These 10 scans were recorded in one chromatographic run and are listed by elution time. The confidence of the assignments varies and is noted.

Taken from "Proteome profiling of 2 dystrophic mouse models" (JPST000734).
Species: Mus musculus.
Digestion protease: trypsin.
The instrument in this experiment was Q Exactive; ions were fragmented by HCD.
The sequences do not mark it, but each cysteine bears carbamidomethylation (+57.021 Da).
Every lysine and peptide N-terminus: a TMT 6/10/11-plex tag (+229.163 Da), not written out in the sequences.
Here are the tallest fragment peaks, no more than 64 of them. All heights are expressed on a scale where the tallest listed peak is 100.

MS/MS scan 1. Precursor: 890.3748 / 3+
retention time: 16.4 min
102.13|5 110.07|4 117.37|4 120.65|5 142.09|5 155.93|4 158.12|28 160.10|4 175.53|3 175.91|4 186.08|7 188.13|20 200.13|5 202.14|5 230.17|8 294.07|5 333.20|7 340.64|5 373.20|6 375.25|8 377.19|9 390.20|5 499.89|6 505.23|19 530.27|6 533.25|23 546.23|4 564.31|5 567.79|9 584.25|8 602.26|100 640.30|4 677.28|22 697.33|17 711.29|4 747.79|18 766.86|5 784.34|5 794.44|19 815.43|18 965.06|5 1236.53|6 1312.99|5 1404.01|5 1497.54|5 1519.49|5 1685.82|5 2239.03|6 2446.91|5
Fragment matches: 533.25 (y4); 567.79 (y7(2+) +EKD); 697.33 (y10(2+) +GSD); 390.20 (b1 +C); 505.23 (b2 +D); 677.28 (b4 +GD); 110.07 (Imm-H); 230.17 (cleaved tag)
Shortlist:
* CDGDHDCADGSDEKDCTPR at M+1 (probable)
Calculated mass: 2667.1001 Da
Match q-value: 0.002
Protein's organism: Mus musculus

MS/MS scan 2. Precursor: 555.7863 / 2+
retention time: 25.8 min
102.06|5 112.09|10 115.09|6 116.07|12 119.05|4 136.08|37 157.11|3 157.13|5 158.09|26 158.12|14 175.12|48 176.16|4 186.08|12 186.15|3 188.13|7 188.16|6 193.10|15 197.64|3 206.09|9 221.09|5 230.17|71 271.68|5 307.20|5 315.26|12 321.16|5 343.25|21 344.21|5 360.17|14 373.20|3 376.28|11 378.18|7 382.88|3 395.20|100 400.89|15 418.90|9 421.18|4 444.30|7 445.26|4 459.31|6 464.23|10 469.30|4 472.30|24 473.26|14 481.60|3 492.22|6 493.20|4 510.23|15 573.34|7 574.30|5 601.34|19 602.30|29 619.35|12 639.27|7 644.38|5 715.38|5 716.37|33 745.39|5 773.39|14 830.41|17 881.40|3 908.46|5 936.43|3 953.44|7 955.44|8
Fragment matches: 175.12 (y1 +R); 395.20 (y3 +GY); 510.23 (y4 +N(deam)); 639.27 (y5 +E); 343.25 (b1 +L); 472.30 (b2 +E); 601.34 (b3 +E); 716.37 (b4 +N(deam)); 773.39 (b5 +G); 157.11 (y1-H2O); 158.09 (y1-NH3); 321.16 (y2-NH3); 378.18 (y3-NH3); 492.22 (y4-H2O); 493.20 (y4-NH3); 315.26 (a1); 444.30 (a2); 573.34 (a3); 745.39 (a5); 193.10 (int. GY-CO); 221.09 (int. GY); 102.06 (Imm-E); 112.09 (Imm-R-NH3); 136.08 (Imm-Y); 230.17 (cleaved tag)
Shortlist:
* LEEN(deam)GYR (secure)
Calculated mass: 1109.5556 Da
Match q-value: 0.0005
Protein's organism: Mus musculus

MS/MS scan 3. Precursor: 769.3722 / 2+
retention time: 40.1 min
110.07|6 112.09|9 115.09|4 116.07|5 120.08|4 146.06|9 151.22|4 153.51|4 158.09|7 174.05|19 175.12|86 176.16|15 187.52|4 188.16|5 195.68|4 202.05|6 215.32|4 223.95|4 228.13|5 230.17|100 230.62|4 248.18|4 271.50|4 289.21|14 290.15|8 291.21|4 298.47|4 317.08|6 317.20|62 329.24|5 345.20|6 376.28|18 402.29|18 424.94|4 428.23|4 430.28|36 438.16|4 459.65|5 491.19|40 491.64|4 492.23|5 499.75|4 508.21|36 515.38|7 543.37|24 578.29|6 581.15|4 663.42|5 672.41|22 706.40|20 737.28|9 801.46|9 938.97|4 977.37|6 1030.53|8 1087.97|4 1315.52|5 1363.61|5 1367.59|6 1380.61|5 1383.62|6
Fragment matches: 175.12 (y1 +R); 290.15 (y2 +D); 508.21 (y3 +W(diox)); 737.28 (y6 +GGD); 317.20 (b1 +S); 430.28 (b2 +L); 543.37 (b3 +I); 672.41 (b4 +E); 801.46 (b5 +E); 1030.53 (b8 +GGD); 1363.61 (b10 +W(diox)D); 158.09 (y1-NH3); 491.19 (y3-NH3); 977.37 (y8-H2O); 289.21 (a1); 402.29 (a2); 515.38 (a3); 112.09 (Imm-R-NH3); 230.17 (cleaved tag)
Shortlist:
* SLIEEGGDW(diox)DR (probable)
Calculated mass: 1536.7259 Da
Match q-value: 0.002
Protein's organism: Mus musculus

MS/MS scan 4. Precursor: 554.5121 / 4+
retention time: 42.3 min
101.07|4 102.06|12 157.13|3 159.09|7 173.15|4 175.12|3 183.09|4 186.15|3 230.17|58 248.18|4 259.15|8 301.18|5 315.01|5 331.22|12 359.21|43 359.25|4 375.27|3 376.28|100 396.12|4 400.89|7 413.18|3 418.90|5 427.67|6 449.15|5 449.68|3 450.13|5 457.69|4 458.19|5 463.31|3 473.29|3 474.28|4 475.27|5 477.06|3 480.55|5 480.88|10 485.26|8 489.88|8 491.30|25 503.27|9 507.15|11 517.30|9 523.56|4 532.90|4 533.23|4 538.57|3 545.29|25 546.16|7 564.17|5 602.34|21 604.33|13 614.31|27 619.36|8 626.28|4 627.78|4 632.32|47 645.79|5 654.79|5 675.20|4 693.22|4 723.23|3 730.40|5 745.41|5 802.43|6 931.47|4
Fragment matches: 376.28 (y1 +K); 491.30 (y2 +D); 619.36 (y3 +Q); 359.21 (b1 +E); 545.29 (b2 +W); 632.32 (b3 +S); 745.41 (b4 +L); 802.43 (b5 +G); 931.47 (b6 +E); 359.25 (y1-NH3); 473.29 (y2-H2O); 474.28 (y2-NH3); 602.34 (y3-NH3); 301.18 (y3-H2O(2+)); 730.40 (y4-H2O); 614.31 (b3-H2O); 331.22 (a1); 517.30 (a2); 604.33 (a3); 450.13 (int. PAGGE(ca)); 101.07 (Imm-Q); 102.06 (Imm-E); 159.09 (Imm-W); 230.17 (cleaved tag)
Shortlist:
* EWSLGESPAGGEEQDK and a calcium ion in place of two protons (+37.947 Da), position not fixed by the fragments (probable)
Protein's organism: Mus musculus

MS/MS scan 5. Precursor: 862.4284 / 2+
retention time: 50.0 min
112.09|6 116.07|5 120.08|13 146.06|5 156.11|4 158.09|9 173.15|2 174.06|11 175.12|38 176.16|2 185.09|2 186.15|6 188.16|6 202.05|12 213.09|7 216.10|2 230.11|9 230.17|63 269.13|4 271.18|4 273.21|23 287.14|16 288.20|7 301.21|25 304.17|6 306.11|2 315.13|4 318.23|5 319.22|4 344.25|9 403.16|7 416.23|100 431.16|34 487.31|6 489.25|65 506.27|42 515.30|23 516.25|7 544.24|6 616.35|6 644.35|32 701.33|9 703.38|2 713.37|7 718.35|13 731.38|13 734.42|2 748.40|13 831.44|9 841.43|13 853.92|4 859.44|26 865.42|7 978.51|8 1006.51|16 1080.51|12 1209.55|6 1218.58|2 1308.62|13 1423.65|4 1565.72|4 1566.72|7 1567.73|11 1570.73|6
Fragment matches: 175.12 (y1 +R); 288.20 (y2 +I); 506.27 (y3 +W(diox)); 718.35 (y5 +PD); 865.42 (y6 +F); 1080.51 (y8 +SQ); 1209.55 (y9 +E); 1308.62 (y10 +V); 1423.65 (y11 +D); 301.21 (b1 +A); 416.23 (b2 +D); 515.30 (b3 +V); 644.35 (b4 +E); 731.38 (b5 +S); 859.44 (b6 +Q); 1006.51 (b7 +F); 1218.58 (b9 +PD); 158.09 (y1-NH3); 271.18 (y2-NH3); 489.25 (y3-NH3); 701.33 (y5-NH3); 713.37 (b5-H2O); 841.43 (b6-H2O); 273.21 (a1); 487.31 (a3); 616.35 (a4); 703.38 (a5); 831.44 (a6); 978.51 (a7); 853.92 (precursor-NH3(2+)); 185.09 (int. PD-CO); 213.09 (int. PD); 216.10 (int. SQ); 431.16 (int. PDW(diox)); 544.24 (int. PDW(diox)I); 112.09 (Imm-R-NH3); 120.08 (Imm-F); 230.17 (cleaved tag)
Shortlist:
* ADVESQFPDW(diox)IR (probable)
Calculated mass: 1722.8416 Da
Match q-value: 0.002
Protein's organism: Mus musculus

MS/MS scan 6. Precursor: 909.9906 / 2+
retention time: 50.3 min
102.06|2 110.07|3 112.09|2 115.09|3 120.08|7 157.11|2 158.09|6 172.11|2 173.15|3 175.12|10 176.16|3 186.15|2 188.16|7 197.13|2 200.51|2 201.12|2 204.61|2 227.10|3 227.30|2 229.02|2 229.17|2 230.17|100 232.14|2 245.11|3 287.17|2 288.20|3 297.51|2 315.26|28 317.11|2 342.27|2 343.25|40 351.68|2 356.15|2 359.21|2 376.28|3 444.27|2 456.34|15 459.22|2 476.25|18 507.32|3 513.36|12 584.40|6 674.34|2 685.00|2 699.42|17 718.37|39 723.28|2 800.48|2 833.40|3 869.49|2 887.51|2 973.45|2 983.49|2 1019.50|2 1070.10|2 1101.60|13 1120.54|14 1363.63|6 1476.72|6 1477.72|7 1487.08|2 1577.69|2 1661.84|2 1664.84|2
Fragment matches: 175.12 (y1 +R); 232.14 (y2 +G); 476.25 (y4 +E(me)T); 718.37 (y6 +LE); 833.40 (y7 +D); 1019.50 (y9 +SV); 1120.54 (y10 +T); 1363.63 (y13 +GAD); 1476.72 (y14 +L); 343.25 (b1 +I); 456.34 (b2 +L); 513.36 (b3 +G); 584.40 (b4 +A); 699.42 (b5 +D); 800.48 (b6 +T); 887.51 (b7 +S); 1101.60 (b9 +VD); 157.11 (y1-H2O); 158.09 (y1-NH3); 459.22 (y4-NH3); 869.49 (b7-H2O); 315.26 (a1); 227.10 (int. E(me)T-H2O); 245.11 (int. E(me)T); 102.06 (Imm-E); 112.09 (Imm-R-NH3); 230.17 (cleaved tag); 1477.72 (y14 iso1)
Shortlist:
* ILGADTSVDLEE(me)TGR (probable)
Calculated mass: 1817.9574 Da
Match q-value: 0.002
Protein's organism: Mus musculus

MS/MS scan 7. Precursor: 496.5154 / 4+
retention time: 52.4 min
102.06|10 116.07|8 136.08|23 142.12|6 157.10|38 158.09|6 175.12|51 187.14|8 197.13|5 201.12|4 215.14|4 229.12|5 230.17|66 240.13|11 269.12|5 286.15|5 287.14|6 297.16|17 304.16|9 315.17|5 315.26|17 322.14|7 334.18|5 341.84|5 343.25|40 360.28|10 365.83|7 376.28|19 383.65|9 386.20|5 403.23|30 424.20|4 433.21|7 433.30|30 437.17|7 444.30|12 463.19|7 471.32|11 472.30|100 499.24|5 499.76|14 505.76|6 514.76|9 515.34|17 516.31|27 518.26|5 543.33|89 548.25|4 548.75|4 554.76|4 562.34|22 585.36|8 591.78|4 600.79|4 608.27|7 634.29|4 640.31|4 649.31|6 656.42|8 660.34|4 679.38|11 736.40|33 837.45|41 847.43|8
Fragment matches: 376.28 (y1 +K); 433.30 (y2 +G); 562.34 (y3 +E); 514.76 (y7(2+)); 343.25 (b1 +I); 472.30 (b2 +E); 543.33 (b3 +A); 656.42 (b4 +L); 505.76 (y7-H2O(2+)); 315.26 (a1); 444.30 (a2); 515.34 (a3); 102.06 (Imm-E); 230.17 (cleaved tag)
Shortlist:
* IEALPSDISIDEGK + a calcium ion in place of two protons (+37.947 Da) (site open) (probable)
Protein's organism: Mus musculus

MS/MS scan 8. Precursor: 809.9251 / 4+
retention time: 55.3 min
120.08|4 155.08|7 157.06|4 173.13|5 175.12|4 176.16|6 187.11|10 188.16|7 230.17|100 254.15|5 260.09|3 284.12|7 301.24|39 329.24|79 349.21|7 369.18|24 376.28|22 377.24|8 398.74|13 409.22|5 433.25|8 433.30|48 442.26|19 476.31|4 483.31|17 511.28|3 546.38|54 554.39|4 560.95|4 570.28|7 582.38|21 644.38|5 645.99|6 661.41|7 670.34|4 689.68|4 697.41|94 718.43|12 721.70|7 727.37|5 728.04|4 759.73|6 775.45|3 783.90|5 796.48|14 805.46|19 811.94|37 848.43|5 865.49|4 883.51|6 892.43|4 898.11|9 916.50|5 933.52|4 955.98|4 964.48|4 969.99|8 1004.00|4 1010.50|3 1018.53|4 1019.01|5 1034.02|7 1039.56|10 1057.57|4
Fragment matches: none made
Shortlist: no reliable match

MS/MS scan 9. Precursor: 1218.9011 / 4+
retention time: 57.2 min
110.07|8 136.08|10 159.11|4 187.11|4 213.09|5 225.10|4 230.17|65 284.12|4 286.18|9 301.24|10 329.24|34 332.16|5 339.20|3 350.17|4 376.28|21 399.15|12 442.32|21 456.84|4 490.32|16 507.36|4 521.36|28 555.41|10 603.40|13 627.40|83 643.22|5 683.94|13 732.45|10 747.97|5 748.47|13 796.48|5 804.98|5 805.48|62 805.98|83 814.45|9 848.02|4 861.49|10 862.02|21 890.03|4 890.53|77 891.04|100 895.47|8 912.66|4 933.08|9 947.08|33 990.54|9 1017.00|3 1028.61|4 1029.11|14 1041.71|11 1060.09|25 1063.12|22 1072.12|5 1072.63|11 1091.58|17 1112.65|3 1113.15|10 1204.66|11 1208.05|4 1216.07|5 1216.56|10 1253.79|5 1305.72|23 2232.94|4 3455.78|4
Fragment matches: 376.28 (y1 +K); 490.32 (y2 +N); 603.40 (y3 +L); 732.45 (y4 +E); 861.49 (y5 +E); 990.54 (y6 +E); 1091.58 (y7 +T); 1204.66 (y8 +L); 1305.72 (y9 +T); 1017.00 (y16(2+)); 1216.07 (y20(2+)); 329.24 (b1 +V); 442.32 (b2 +I); 555.41 (b3 +L); 912.66 (b4 +K); 456.84 (b4(2+)); 1041.71 (b5 +E); 521.36 (b5(2+)); 1253.79 (b7 +PD); 627.40 (b7(2+)); 683.94 (b8(2+) +L); 747.97 (b9(2+) +Q); 805.48 (b10(2+) +D); 862.02 (b11(2+) +L); 890.53 (b12(2+) +G); 947.08 (b13(2+) +I); 1028.61 (b14(2+) +Y); 1072.12 (b15(2+) +S); 796.48 (b10-H2O(2+)); 1063.12 (b15-H2O(2+)); 1112.65 (b16-H2O(2+)); 1113.15 (b16-NH3(2+)); 301.24 (a1); 159.11 (int. SV-CO); 187.11 (int. SV); 213.09 (int. PD); 225.10 (int. SH); 284.12 (int. PDA); 286.18 (int. SVV); 332.16 (int. YSV-H2O); 350.17 (int. YSV); 399.15 (int. PDAD); 643.22 (int. PDADED); 110.07 (Imm-H); 136.08 (Imm-Y); 230.17 (cleaved tag); 748.47 (b9(2+) iso1); 805.98 (b10(2+) iso1); 891.04 (b12(2+) iso1); 1029.11 (b14(2+) iso1); 1072.63 (b15(2+) iso1); 1216.56 (y20(2+) iso1)
Shortlist:
* VILKEPDLQDLGIYSVVVPDADEDTSASHTLTEEELNK at M+2 (secure)
Calculated mass: 4869.5632 Da
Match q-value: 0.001
Protein's organism: Mus musculus

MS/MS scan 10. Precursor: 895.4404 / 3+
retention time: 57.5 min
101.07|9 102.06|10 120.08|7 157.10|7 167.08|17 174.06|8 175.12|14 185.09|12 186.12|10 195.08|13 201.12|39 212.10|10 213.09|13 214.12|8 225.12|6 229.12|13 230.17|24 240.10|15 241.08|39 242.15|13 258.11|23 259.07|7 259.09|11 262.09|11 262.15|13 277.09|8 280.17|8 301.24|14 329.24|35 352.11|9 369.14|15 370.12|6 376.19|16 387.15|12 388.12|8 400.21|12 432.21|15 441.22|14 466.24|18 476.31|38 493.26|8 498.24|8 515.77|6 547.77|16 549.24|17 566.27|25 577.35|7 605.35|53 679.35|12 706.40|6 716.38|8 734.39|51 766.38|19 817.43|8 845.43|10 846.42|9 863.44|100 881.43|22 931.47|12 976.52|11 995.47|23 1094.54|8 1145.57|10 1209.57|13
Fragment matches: 175.12 (y1 +R); 262.15 (y2 +S); 376.19 (y3 +N); 566.27 (y4 +W(kyn)); 679.35 (y5 +L); 766.38 (y6 +S); 863.44 (y7 +P); 976.52 (y8 +L); 845.43 (y14(2+)); 329.24 (b1 +V); 476.31 (b2 +F); 605.35 (b3 +E); 734.39 (b4 +E); 881.43 (b5 +M(ox)); 995.47 (b6 +N); 1094.54 (b7 +V); 1209.57 (b8 +D); 549.24 (y4-NH3); 846.42 (y7-NH3); 716.38 (b4-H2O); 817.43 (b5-CH4SO); 931.47 (b6-CH4SO); 1145.57 (b8-CH4SO); 301.24 (a1); 577.35 (a3); 706.40 (a4); 157.10 (int. PS-CO); 167.08 (int. PS-H2O); 185.09 (int. PS); 186.12 (int. NV-CO); 201.12 (int. SL); 214.12 (int. NV); 229.12 (int. DL); 240.10 (int. QE-H2O); 241.08 (int. EE-H2O); 242.15 (int. LQ); 258.11 (int. QE); 259.07 (int. EM(ox)-H2O); 259.09 (int. EE); 262.09 (int. M(ox)N); 277.09 (int. EM(ox)); 369.14 (int. QEE-H2O); 387.15 (int. QEE); 101.07 (Imm-Q); 102.06 (Imm-E); 120.08 (Imm-F); 230.17 (cleaved tag)
Shortlist:
* VFEEM(ox)NVDLQEELPSLW(kyn)NSR (probable)
Calculated mass: 2683.3002 Da
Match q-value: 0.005
Protein's organism: Mus musculus